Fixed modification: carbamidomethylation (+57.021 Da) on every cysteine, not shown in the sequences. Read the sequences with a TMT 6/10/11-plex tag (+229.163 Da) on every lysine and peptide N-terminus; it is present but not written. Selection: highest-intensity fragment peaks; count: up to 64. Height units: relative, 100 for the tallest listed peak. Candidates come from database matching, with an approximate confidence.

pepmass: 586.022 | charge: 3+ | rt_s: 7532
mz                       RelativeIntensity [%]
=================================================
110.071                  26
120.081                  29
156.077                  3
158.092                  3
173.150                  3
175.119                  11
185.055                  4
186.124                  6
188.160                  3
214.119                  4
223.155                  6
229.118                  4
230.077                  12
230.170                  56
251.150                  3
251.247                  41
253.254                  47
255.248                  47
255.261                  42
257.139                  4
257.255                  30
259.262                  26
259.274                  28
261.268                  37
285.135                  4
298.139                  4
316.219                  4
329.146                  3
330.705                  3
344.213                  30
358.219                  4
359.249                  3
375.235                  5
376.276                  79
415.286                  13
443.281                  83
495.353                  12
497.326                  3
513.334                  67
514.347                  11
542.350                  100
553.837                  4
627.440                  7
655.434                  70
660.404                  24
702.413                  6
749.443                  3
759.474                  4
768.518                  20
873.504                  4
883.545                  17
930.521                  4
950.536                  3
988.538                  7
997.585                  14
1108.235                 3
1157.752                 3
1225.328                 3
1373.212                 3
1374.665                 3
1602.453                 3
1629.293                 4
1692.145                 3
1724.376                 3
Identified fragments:
376.276: y1
513.334: y2
660.404: y3
330.705: y3++
759.474: y4
988.538: y6
344.213: b1
443.281: b2
542.350: b3
655.434: b4
768.518: b5
883.545: b6
997.585: b7
359.249: y1-NH3
316.219: a1
415.286: a2
627.440: a4
186.124: internal NV-CO
214.119: internal NV
229.118: internal LN[+0.9840]
230.077: internal N[+0.9840]N
257.139: internal FH-CO
285.135: internal FH
329.146: internal N[+0.9840]NV
110.071: imm. H
120.081: imm. F
230.170: cleaved tag
Likeliest peptide: NVVILN[+0.9840]NVFHK (confidence 99%)
Mods: deamidation on N6; Elemental formula: C76[13C]8H136N18[15N]2O20; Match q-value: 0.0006

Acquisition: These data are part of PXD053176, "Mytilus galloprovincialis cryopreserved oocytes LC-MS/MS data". Sample origin: Mytilus galloprovincialis. Experimental condition: material: oocytes; multiplexed conditions: seawater control, DMSO 1.5 M, ethylene glycol 1.5 M, each cryoprotectant with flash freezing or monitored slow freezing; fraction: 6. Proteins were cut into peptides with trypsin. The instrument used was LTQ Orbitrap Elite.